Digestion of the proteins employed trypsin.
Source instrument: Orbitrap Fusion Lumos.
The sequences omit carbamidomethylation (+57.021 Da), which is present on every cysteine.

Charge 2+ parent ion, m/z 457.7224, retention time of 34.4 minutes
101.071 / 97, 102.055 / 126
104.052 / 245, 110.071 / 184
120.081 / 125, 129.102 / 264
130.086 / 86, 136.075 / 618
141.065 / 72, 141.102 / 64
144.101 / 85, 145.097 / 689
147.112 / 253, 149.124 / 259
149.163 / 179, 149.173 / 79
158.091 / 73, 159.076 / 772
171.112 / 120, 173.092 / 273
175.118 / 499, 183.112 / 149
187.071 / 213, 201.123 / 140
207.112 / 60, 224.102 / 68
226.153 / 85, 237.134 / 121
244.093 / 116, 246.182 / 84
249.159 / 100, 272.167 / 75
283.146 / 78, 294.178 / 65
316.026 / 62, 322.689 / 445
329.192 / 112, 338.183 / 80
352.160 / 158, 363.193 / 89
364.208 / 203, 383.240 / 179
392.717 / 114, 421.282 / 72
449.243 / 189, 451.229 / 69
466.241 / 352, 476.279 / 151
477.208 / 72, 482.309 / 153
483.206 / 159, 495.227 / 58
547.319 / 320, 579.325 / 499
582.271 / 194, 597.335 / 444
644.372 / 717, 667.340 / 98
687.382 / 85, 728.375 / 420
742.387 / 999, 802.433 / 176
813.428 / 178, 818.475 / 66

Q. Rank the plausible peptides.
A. DAMDVHVK
Probability: 99%
Other possibilities: nothing close

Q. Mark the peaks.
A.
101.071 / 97 [unassigned], 102.055 / 126 [unassigned]
104.052 / 245 [M immonium], 110.071 / 184 [H immonium]
120.081 / 125 [unassigned], 129.102 / 264 [y1-H2O]
130.086 / 86 [y1-NH3], 136.075 / 618 [unassigned]
141.065 / 72 [unassigned], 141.102 / 64 [unassigned]
144.101 / 85 [unassigned], 145.097 / 689 [unassigned]
147.112 / 253 [y1], 149.124 / 259 [unassigned]
149.163 / 179 [unassigned], 149.173 / 79 [unassigned]
158.091 / 73 [unassigned], 159.076 / 772 [a2]
171.112 / 120 [unassigned], 173.092 / 273 [unassigned]
175.118 / 499 [unassigned], 183.112 / 149 [unassigned]
187.071 / 213 [b2], 201.123 / 140 [unassigned]
207.112 / 60 [unassigned], 224.102 / 68 [unassigned]
226.153 / 85 [unassigned], 237.134 / 121 [unassigned]
244.093 / 116 [unassigned], 246.182 / 84 [y2]
249.159 / 100 [unassigned], 272.167 / 75 [unassigned]
283.146 / 78 [unassigned], 294.178 / 65 [unassigned]
316.026 / 62 [unassigned], 322.689 / 445 [unassigned]
329.192 / 112 [unassigned], 338.183 / 80 [unassigned]
352.160 / 158 [internal DVH], 363.193 / 89 [unassigned]
364.208 / 203 [unassigned], 383.240 / 179 [y3]
392.717 / 114 [unassigned], 421.282 / 72 [unassigned]
449.243 / 189 [unassigned], 451.229 / 69 [internal DVHV]
466.241 / 352 [unassigned], 476.279 / 151 [unassigned]
477.208 / 72 [unassigned], 482.309 / 153 [y4]
483.206 / 159 [unassigned], 495.227 / 58 [unassigned]
547.319 / 320 [unassigned], 579.325 / 499 [y5-H2O]
582.271 / 194 [unassigned], 597.335 / 444 [y5]
644.372 / 717 [unassigned], 667.340 / 98 [unassigned]
687.382 / 85 [unassigned], 728.375 / 420 [y6]
742.387 / 999 [unassigned], 802.433 / 176 [unassigned]
813.428 / 178 [unassigned], 818.475 / 66 [unassigned]

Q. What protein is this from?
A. Prolow-density lipoprotein receptor-related protein 1 (LRP1, Q07954), residues 3903 to 3910.

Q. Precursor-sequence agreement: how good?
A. Error in ppm: -2.7 (calculated m/z 457.7237).

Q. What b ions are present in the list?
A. b2.